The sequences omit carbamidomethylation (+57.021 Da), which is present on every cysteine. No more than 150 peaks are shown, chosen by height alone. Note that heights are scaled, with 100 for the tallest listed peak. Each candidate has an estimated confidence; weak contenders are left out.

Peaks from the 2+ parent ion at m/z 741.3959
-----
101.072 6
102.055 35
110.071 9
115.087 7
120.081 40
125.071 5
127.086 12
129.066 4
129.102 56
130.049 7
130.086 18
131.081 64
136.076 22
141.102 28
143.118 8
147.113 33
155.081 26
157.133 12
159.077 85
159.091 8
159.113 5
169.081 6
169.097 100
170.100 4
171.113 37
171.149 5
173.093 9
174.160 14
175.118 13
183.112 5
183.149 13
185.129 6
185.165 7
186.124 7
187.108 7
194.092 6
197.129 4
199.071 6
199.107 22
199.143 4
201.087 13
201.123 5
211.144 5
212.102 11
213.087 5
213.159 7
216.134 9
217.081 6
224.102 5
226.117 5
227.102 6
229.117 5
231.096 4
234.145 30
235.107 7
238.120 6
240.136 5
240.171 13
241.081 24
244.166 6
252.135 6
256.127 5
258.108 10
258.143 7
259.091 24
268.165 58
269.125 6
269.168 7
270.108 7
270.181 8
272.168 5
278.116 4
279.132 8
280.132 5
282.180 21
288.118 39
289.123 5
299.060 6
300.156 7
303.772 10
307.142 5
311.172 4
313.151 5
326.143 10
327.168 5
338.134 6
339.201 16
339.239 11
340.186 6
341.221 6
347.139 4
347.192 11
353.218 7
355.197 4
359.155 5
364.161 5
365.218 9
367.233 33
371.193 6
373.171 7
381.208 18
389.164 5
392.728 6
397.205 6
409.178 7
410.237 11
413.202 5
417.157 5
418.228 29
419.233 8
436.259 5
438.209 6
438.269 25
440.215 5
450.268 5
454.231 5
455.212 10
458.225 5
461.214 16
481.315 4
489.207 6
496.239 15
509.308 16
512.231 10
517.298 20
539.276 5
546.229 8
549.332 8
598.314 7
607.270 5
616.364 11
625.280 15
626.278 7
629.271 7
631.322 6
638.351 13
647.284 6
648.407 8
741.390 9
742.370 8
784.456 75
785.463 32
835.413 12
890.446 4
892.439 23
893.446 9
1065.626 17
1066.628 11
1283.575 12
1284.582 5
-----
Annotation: 102.055 = immonium E; 129.102 = y1-H2O; 130.086 = y1-NH3; 131.081 = a2; 147.113 = y1; 159.077 = b2; 258.143 = y2-H2O; 268.165 = PAV internal; 269.168 = PAV internal iso1; 270.108 = b3-H2O; 270.181 = AVV internal; 282.180 = PAI internal; 288.118 = b3; 289.123 = b3 iso1; 347.192 = y3; 353.218 = AIPA internal; 367.233 = PAVV internal; 371.193 = VAAE internal; 389.164 = a4; 392.728 = y8²⁺; 417.157 = b4; 418.228 = y4; 419.233 = y4 iso1; 438.269 = PAVVA internal; 450.268 = PAIPA internal; 509.308 = PAVVAA internal; 517.298 = y5; 616.364 = y6; 741.390 = prec²⁺; 784.456 = y8; 785.463 = y8 iso1; 1065.626 = y11; 1066.628 = y11 iso1
Ranked matches: {"SAEEPAIPAVVAAEK": "confident, 99%"}
Modifications: none; Formula: C65H108N16O23; Error: -0.1 ppm; Explained intensity: 40%; Bonds covered: 9 of 14; Protein match: Protein bangles and beads (bnb, P29746); Location: 192-206; Measured neutral mass: 1480.777 Da; Order not fixed by the main ion series: S1-A2, P5-I7, P8-A9, A13-E14
Probable second peptide in the scan: TPGGGGYGPIEDFSK (2+, m/z 741.35): 199.107 = b2; 234.145 = y2; 256.127 = b3; 313.151 = b4; 496.239 = y4; 625.280 = y5; 835.413 = y7; 892.439 = y8

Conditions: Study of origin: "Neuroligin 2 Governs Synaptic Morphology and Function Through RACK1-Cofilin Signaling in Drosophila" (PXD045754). Sample source (organism): Drosophila melanogaster. Conditions of this sample: extract: affinity pull-down. For digestion, trypsin was used. The fragmentation method was HCD, and the measurements were made on Q Exactive.